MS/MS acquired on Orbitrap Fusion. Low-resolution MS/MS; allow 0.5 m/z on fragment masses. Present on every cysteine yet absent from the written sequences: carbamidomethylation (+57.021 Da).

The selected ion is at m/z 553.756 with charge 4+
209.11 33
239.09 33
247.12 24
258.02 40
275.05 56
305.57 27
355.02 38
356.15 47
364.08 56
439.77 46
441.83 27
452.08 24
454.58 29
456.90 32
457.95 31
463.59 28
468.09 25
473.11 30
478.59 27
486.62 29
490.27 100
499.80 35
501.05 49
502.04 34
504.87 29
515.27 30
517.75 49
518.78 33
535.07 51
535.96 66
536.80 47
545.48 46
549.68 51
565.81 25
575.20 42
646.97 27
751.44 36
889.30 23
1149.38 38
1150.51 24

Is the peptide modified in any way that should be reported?
Negative.

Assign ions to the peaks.
b2 at 275.05 | y3 at 364.08 | y13^3 at 535.07 | y4 at 501.05 | b6^2 or b3-18 at 356.15 | y9^2 at 575.20 | y9 at 1149.38 | y12^2 at 751.44 | b4 at 473.11 | y16^3 at 646.97 | b11^3 at 441.83 | b5^2 at 305.57 | b8^2 at 468.09 | a2 at 247.12 | y9+i at 1150.51 | y7 at 889.30

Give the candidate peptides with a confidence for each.
HHVVHTHSKPYNCNHCGK - 0.99

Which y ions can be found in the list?
y3, y4, y7, y9, y12, y13 and y16.

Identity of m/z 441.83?
m/z 441.83 is due to b11^3, that is, the first 11 residues (HHVVHTHSKPY), charge 3+.